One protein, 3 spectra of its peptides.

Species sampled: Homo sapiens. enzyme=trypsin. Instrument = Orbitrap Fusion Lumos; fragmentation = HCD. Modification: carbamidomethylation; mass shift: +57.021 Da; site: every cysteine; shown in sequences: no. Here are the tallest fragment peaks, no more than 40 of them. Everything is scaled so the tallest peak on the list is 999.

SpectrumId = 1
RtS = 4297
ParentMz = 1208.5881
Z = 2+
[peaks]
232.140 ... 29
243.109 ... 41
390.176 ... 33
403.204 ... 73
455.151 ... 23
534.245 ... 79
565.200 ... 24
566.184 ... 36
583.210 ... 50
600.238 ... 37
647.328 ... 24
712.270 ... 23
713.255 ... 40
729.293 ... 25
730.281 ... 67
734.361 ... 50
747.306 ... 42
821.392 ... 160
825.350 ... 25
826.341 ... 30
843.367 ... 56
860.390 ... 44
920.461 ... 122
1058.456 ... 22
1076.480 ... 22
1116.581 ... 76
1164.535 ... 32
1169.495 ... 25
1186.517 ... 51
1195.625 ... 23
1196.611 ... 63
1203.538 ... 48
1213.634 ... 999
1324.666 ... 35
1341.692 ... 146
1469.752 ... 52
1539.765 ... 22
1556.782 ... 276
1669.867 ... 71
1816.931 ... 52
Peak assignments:
y2: 232.14
y4: 403.20
y5: 534.25
y6: 647.33
y7: 734.36
y8: 821.39
y9: 920.46
y11: 1116.58
y12: 1213.63
y13: 1341.69
y14: 1469.75
y15: 1556.78
y16: 1669.87
y17: 1816.93
b6: 600.24
b7: 747.31
b8: 860.39
b11: 1203.54
y12-H2O: 1195.63
y12-NH3: 1196.61
y13-NH3: 1324.67
y15-NH3: 1539.77
b5-NH3: 455.15
b6-NH3: 583.21
b7-H2O: 729.29
b7-NH3: 730.28
b8-NH3: 843.37
b10-NH3: 1058.46
b11-NH3: 1186.52
int NQ: 243.11
int NQF: 390.18
Proposed peptide: GNGENQFISQQPPVVSSIMGNGR, secure, 99%

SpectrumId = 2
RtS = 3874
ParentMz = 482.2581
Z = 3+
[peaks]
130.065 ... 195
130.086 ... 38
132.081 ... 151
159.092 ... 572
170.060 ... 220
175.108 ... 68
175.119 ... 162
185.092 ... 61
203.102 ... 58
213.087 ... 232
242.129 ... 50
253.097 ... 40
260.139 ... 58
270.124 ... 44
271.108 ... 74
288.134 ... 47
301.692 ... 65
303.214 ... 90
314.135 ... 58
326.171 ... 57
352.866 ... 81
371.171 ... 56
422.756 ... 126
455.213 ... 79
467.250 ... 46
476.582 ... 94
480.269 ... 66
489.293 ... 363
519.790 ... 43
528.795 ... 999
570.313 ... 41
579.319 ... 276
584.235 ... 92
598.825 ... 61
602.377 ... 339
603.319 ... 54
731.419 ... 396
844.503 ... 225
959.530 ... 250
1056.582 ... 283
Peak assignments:
y1: 175.12
y2: 303.21
y3: 489.29
y4: 602.38
y4^2: 301.69
y5: 731.42
y6: 844.50
y6^2: 422.76
y7: 959.53
y7^2: 480.27
y8: 1056.58
y8^2: 528.80
y8^3: 352.87
y9^2: 579.32
b2: 288.13
y8-H2O^2: 519.79
y9-H2O^2: 570.31
b2-H2O: 270.12
b3-H2O: 371.17
a2: 260.14
precursor-NH3^3: 476.58
int TT-CO: 175.11
int PD-CO: 185.09
int TT: 203.10
int PD: 213.09
int TPD: 314.14
int PDI: 326.17
int PDIE: 455.21
Imm-W: 159.09
Proposed peptide: WTTPDIEIWKR, secure, 99%

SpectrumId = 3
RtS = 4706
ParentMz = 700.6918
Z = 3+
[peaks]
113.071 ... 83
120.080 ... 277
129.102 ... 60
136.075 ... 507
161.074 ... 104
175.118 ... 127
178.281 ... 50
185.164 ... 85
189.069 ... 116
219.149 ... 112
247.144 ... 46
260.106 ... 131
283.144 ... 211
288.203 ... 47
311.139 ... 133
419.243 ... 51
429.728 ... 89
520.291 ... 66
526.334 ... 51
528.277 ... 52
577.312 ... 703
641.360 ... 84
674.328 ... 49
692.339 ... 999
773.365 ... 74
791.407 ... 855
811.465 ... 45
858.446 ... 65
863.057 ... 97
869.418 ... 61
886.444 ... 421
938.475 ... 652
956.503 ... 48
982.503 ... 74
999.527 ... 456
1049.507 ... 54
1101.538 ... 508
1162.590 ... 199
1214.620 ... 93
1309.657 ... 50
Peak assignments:
y1: 175.12
y2: 288.20
y3: 419.24
y4: 520.29
y5: 577.31
y6: 692.34
y7: 791.41
y8: 938.48
y9: 1101.54
y10: 1214.62
y17^2: 956.50
b2: 189.07
b3: 260.11
b8: 773.37
b9: 886.44
b10: 999.53
b11: 1162.59
b12: 1309.66
y6-H2O: 674.33
b9-NH3: 869.42
b10-NH3: 982.50
a2: 161.07
a9: 858.45
int FV-CO: 219.15
int FV: 247.14
int YF-CO: 283.14
int YF: 311.14
Imm-F: 120.08
Imm-Y: 136.08
Proposed peptide: GMAVDKNGLIYFVDGTMIR, secure, 99%

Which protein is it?
Teneurin-3 (TENM3, Q9P273).